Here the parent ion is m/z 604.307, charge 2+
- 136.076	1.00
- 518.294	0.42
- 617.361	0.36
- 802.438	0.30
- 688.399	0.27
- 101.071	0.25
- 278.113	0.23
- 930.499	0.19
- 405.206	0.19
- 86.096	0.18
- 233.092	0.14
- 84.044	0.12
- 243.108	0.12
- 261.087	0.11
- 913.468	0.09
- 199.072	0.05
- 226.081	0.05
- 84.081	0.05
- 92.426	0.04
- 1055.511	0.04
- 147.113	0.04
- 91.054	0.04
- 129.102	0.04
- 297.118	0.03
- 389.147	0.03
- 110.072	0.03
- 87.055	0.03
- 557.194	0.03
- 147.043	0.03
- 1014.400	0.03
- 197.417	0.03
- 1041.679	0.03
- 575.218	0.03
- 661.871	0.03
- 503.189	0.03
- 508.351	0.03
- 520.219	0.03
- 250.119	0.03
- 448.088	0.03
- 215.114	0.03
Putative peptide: YNQNAVLTRE (prob. 99%)
Calculated mass: 1206.5993 Da
Matched intensity: 83%
Backbone bonds with an ion: 6 of 9
Observed mass: 1206.599 Da
Identified fragments: {"imm(E-H2O)": 84.044, "imm(L/I)": 86.096, "imm(N)": 87.055, "imm(Q)": 101.071, "imm(Y)": 136.076, "int(NQ-CO)": 215.114, "int(NQ)": 243.108, "a2": 250.119, "b2-NH3": 261.087, "b2": 278.113, "b3-NH3": 389.147, "y3": 405.206, "b4-NH3": 503.189, "y4": 518.294, "b4": 520.219, "y5": 617.361, "y6": 688.399, "y7": 802.438, "y8-NH3": 913.468, "y8": 930.499}

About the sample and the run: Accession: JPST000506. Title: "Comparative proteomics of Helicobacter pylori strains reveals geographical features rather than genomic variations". Recorded for this sample: organism: Helicobacter pylori. Digest: trypsin.